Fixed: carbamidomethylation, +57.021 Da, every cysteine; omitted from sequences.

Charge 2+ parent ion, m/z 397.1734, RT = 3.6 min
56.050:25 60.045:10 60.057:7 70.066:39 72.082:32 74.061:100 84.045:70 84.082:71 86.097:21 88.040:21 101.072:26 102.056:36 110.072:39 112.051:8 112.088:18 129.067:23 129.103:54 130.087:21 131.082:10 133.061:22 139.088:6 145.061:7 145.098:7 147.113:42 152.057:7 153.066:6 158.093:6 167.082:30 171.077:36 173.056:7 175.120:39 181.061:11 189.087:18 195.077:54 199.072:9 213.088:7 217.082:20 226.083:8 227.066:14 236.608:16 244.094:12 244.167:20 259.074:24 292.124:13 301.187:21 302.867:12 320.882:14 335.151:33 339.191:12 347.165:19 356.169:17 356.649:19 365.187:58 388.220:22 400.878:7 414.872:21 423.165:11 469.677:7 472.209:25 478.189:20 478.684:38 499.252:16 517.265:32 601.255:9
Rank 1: EM[+15.9949]ESGPK
Estimated confidence: 99%
Other candidates: n/a
Mods: oxidation on M2; Formula: C31H52N8O14S; Monoisotopic mass: 792.3324 Da; Error: -0.2 ppm; Intensity explained: 33%; Bond coverage: 5 of 6; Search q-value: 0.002; Taxon: Homo sapiens
What each peak is: 60.045 (imm(S)); 70.066 (imm(P)); 84.045 (imm(E-H2O)); 84.082 (imm(K-NH3)); 102.056 (a1); 129.103 (y1-H2O); 130.087 (y1-NH3); 147.113 (y1); 213.088 (b2-CH4SO); 244.167 (y2); 259.074 (b2-H2O); 301.187 (y3); 388.220 (y4); 499.252 (y5-H2O); 517.265 (y5)

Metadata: Sample organism: Homo sapiens. Experimental condition: treatment: vehicle (DMSO); time: 7 h; method: label-free. Protein cleavage by trypsin. Tandem mass spectra were obtained by HCD.